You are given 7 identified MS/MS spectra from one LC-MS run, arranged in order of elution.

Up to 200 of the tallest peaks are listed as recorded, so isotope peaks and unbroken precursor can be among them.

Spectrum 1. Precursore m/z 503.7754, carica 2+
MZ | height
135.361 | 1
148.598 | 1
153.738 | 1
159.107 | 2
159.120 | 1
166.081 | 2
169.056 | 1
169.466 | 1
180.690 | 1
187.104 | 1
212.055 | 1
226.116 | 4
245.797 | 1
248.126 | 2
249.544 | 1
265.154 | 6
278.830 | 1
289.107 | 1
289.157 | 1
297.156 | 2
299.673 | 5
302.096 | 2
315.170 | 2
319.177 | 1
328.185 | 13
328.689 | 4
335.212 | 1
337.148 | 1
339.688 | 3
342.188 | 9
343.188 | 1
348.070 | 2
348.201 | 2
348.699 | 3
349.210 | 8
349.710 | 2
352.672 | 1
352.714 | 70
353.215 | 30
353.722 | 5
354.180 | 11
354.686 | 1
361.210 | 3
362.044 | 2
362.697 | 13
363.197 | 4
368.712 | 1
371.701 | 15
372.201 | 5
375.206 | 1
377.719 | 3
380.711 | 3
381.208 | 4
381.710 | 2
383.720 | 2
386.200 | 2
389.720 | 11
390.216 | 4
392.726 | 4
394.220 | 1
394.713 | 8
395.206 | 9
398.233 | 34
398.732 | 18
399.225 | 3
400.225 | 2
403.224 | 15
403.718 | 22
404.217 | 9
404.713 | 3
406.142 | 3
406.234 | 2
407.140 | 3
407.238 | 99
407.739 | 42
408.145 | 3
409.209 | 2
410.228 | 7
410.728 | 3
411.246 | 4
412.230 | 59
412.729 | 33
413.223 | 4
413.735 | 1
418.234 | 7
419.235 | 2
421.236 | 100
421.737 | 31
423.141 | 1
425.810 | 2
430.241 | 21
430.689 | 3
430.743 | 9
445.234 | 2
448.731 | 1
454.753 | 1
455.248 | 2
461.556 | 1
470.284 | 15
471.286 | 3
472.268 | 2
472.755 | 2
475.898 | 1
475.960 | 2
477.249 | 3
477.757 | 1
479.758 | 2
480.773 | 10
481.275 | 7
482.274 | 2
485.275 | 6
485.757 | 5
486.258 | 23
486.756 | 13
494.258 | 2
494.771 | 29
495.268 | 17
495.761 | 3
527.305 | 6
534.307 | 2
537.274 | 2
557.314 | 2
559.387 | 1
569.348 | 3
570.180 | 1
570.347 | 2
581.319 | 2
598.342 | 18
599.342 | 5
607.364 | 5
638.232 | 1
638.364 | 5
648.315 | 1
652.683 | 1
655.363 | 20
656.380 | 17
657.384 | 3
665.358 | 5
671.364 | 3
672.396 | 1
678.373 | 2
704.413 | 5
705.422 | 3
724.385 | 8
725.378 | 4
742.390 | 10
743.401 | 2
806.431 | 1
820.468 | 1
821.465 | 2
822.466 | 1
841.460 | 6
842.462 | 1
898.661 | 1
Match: GQRKGAGSVF
ID confidence: 99%
Modifications: none
Formula: C43H71N15O13
Monoisotopic mass: 1005.5356 Da
Cleavages seen: 8 of 9
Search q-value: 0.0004
Measured neutral mass: 1005.536 Da
Annotated peaks: 265.154 y2, 409.209 y4, 537.274 y6, 665.358 y7, 821.465 y8, 342.188 b3, 470.284 b4, 527.305 b5, 598.342 b6, 299.673 b6²⁺, 655.363 b7, 328.185 b7²⁺, 742.390 b8, 371.701 b8²⁺, 841.460 b9, 421.236 b9²⁺, 581.319 b6-NH3, 319.177 b7-H2O²⁺, 724.385 b8-H2O, 725.378 b8-NH3, 362.697 b8-H2O²⁺, 412.230 b9-H2O²⁺, 570.347 a6, 494.771 precursor-H2O²⁺, 328.689 b7²⁺+i, 363.197 b8-H2O²⁺+i, 372.201 b8²⁺+i, 412.729 b9-H2O²⁺+i, 421.737 b9²⁺+i, 471.286 b4+i, 495.268 precursor-H2O²⁺+i, 599.342 b6+i, 822.466 y8+i, 842.462 b9+i

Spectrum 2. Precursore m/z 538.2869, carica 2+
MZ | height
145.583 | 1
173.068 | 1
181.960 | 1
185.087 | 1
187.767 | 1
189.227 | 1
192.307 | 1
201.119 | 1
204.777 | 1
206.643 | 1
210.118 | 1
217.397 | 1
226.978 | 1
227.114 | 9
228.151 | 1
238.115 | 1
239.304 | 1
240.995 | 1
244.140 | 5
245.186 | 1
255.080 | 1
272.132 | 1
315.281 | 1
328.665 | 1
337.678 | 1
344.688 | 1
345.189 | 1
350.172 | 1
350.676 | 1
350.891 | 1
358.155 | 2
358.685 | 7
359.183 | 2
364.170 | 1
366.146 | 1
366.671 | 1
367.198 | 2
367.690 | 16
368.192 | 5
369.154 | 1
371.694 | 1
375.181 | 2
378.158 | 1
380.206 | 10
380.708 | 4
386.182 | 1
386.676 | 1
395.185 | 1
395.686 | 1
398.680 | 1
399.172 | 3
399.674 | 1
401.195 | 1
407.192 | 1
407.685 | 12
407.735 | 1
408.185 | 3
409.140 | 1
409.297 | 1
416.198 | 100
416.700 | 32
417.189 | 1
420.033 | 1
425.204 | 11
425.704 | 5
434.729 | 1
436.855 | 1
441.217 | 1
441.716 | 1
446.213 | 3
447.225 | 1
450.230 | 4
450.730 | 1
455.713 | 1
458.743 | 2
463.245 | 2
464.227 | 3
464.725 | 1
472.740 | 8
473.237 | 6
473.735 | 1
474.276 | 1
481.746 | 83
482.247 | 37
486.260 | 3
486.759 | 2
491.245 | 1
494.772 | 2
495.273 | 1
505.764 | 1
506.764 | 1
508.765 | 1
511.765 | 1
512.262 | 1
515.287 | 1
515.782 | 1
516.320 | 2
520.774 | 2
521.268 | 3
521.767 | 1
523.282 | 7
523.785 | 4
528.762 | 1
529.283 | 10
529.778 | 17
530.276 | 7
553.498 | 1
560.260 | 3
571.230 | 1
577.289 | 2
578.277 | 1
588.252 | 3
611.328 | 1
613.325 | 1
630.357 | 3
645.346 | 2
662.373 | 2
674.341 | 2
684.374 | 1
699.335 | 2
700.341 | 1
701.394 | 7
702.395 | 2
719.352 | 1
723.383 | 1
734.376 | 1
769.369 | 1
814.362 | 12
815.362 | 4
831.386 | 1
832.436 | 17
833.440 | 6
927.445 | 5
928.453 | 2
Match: SRMANRDLL
ID confidence: 99%
Modifications: none
Formula: C43H78N16O14S
Monoisotopic mass: 1074.5604 Da
Cleavages seen: 8 of 8
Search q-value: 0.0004
Measured neutral mass: 1074.559 Da
Annotated peaks: 245.186 y2, 516.320 y4, 630.357 y5, 701.394 y6, 832.436 y7, 494.772 y8²⁺, 244.140 b2, 375.181 b3, 446.213 b4, 560.260 b5, 358.685 b6²⁺, 831.386 b7, 416.198 b7²⁺, 472.740 b8²⁺, 613.325 y5-NH3, 684.374 y6-NH3, 486.260 y8-NH3²⁺, 227.114 b2-NH3, 358.155 b3-NH3, 699.335 b6-NH3, 350.172 b6-NH3²⁺, 814.362 b7-NH3, 407.192 b7-H2O²⁺, 407.685 b7-NH3²⁺, 927.445 b8-NH3, 464.227 b8-NH3²⁺, 529.283 precursor-H2O²⁺, 529.778 precursor-NH3²⁺, 359.183 int. RMA, 386.182 int. NRD, 350.676 b6-NH3²⁺+i, 408.185 b7-NH3²⁺+i, 416.700 b7²⁺+i, 464.725 b8-NH3²⁺+i, 486.759 y8-NH3²⁺+i, 495.273 y8²⁺+i, 530.276 precursor-NH3²⁺+i, 700.341 b6-NH3+i, 702.395 y6+i, 815.362 b7-NH3+i, 833.440 y7+i, 928.453 b8-NH3+i

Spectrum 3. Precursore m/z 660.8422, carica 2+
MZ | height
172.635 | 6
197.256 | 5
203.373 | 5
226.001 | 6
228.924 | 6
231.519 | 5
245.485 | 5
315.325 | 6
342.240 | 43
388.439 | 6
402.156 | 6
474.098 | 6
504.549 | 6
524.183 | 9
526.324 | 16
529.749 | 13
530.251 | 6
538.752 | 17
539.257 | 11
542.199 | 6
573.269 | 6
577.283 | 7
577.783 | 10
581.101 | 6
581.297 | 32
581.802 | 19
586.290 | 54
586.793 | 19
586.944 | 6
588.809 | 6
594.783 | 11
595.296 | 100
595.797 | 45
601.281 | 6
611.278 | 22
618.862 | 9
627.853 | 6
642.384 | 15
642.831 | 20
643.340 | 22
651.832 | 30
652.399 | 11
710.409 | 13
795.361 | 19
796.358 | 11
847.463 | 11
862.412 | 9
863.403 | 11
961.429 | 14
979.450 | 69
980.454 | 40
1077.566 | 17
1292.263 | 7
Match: GSVTEHPSPSPLL
ID confidence: 99%
Modifications: none
Formula: C58H93N15O20
Monoisotopic mass: 1319.6721 Da
Cleavages seen: 8 of 12
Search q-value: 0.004
Measured neutral mass: 1319.670 Da
Annotated peaks: 342.240 y3, 526.324 y5, 710.409 y7, 847.463 y8, 1077.566 y10, 588.809 y11²⁺, 611.278 b6, 795.361 b8, 979.450 b10, 538.752 b11²⁺, 595.296 b12²⁺, 961.429 b10-H2O, 529.749 b11-H2O²⁺, 586.290 b12-H2O²⁺, 651.832 precursor-H2O²⁺, 530.251 b11-H2O²⁺+i, 539.257 b11²⁺+i, 586.793 b12-H2O²⁺+i, 595.797 b12²⁺+i, 796.358 b8+i, 980.454 b10+i

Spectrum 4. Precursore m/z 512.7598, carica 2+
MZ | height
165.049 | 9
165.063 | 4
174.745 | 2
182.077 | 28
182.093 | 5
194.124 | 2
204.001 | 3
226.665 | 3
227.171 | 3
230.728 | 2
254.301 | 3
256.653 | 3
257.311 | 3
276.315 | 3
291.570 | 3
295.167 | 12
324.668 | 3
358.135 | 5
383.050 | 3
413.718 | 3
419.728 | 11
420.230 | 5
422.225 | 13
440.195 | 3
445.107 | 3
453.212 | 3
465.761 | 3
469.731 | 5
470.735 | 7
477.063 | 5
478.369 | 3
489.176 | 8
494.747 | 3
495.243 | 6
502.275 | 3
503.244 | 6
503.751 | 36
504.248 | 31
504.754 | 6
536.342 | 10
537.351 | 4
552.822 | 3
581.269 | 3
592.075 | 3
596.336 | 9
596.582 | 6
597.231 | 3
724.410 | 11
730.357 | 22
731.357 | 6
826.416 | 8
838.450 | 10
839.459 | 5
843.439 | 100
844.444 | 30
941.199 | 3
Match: DANGMKILY
ID confidence: 99%
Modifications: none
Formula: C45H73N11O14S
Monoisotopic mass: 1023.5059 Da
Cleavages seen: 6 of 8
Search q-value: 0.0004
Measured neutral mass: 1023.505 Da
Annotated peaks: 295.167 y2, 536.342 y4, 724.410 y6, 838.450 y7, 419.728 y7²⁺, 358.135 b4, 489.176 b5, 730.357 b7, 843.439 b8, 422.225 b8²⁺, 826.416 b8-NH3, 503.751 precursor-H2O²⁺, 420.230 y7²⁺+i, 731.357 b7+i, 839.459 y7+i, 844.444 b8+i

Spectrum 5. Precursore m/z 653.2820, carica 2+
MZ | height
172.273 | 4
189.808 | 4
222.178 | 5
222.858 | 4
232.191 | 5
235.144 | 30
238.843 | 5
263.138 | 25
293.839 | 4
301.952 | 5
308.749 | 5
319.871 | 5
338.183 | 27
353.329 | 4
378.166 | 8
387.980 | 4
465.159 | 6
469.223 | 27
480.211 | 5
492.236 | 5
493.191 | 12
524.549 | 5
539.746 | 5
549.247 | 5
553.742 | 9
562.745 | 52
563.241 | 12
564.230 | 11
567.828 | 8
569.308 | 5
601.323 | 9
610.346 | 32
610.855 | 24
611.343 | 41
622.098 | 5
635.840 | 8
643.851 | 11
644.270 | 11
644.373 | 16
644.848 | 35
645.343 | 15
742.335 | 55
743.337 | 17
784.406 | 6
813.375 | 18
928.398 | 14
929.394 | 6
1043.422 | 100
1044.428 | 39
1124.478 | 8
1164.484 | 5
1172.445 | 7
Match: YVDDASWMRY
ID confidence: 99%
Modifications: none
Formula: C59H80N14O18S
Monoisotopic mass: 1304.5496 Da
Cleavages seen: 7 of 9
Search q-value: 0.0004
Measured neutral mass: 1304.549 Da
Annotated peaks: 338.183 y2, 469.223 y3, 742.335 y5, 813.375 y6, 928.398 y7, 1043.422 y8, 263.138 b2, 378.166 b3, 493.191 b4, 564.230 b5, 1124.478 b9, 562.745 b9²⁺, 553.742 b9-H2O²⁺, 235.144 a2, 644.270 precursor-H2O²⁺, 743.337 y5+i, 929.394 y7+i, 1044.428 y8+i

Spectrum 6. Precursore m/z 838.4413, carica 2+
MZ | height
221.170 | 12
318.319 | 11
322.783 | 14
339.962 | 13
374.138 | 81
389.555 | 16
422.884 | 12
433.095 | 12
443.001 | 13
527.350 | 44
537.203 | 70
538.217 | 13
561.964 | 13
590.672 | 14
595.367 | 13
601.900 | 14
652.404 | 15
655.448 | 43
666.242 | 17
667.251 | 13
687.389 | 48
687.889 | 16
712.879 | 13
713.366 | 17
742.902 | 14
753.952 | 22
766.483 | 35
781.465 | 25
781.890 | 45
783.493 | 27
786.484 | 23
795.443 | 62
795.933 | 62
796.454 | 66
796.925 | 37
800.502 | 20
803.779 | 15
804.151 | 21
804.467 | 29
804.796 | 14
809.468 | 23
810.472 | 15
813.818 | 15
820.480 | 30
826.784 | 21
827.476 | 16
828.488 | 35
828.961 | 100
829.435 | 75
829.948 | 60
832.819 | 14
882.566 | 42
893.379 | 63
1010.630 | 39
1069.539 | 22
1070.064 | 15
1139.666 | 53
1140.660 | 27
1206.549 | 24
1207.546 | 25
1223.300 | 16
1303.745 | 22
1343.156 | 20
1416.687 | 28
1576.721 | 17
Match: [Acetyl]-MEAYEQVQKGPLKL
ID confidence: 99%
Modifications: acetylation on the N-terminus
Formula: C75H122N18O23S
Monoisotopic mass: 1674.8651 Da
Cleavages seen: 10 of 13
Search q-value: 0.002
Measured neutral mass: 1674.868 Da
Annotated peaks: 527.350 y5, 655.448 y6, 783.493 y7, 882.566 y8, 1010.630 y9, 1139.666 y10, 687.389 y12²⁺, 374.138 b3, 537.203 b4, 666.242 b5, 893.379 b7, 1206.549 b10, 1416.687 b12, 766.483 y7-NH3, 742.902 y13-H2O²⁺, 829.435 precursor-H2O²⁺, 667.251 b5+i, 687.889 y12²⁺+i, 1140.660 y10+i, 1207.546 b10+i

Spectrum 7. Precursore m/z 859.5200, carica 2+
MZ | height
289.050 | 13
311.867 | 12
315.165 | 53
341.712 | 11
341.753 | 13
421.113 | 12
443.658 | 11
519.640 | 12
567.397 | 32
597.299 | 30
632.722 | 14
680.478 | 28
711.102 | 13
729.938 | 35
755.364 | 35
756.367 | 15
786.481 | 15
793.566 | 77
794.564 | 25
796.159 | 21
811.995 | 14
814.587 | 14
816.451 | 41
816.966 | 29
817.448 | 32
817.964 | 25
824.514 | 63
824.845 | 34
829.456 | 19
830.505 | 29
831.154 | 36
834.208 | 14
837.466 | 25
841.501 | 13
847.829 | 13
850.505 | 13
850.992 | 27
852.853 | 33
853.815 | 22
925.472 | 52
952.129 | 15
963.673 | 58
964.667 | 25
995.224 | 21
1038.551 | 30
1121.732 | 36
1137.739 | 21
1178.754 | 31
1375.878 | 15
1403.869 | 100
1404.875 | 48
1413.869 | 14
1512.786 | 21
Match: ARLLLLLGLSAGGPAPAGA
ID confidence: 90%
Modifications: none
Formula: C78H136N22O21
Monoisotopic mass: 1717.0250 Da
Cleavages seen: 8 of 18
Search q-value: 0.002
Measured neutral mass: 1717.025 Da
Annotated peaks: 315.165 y4, 597.299 y8, 755.364 y10, 925.472 y12, 1038.551 y13, 567.397 b5, 680.478 b6, 793.566 b7, 963.673 b9, 1121.732 b11, 1178.754 b12, 1403.869 b15, 786.481 b17²⁺, 1375.878 a15, 850.505 precursor-H2O²⁺, 850.992 precursor-NH3²⁺, 756.367 y10+i, 794.564 b7+i, 1404.875 b15+i

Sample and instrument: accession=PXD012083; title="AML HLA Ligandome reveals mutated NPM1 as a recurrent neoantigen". Sample: Homo sapiens. Sample preparation did not include digestion with a protease. Fragmented using CID.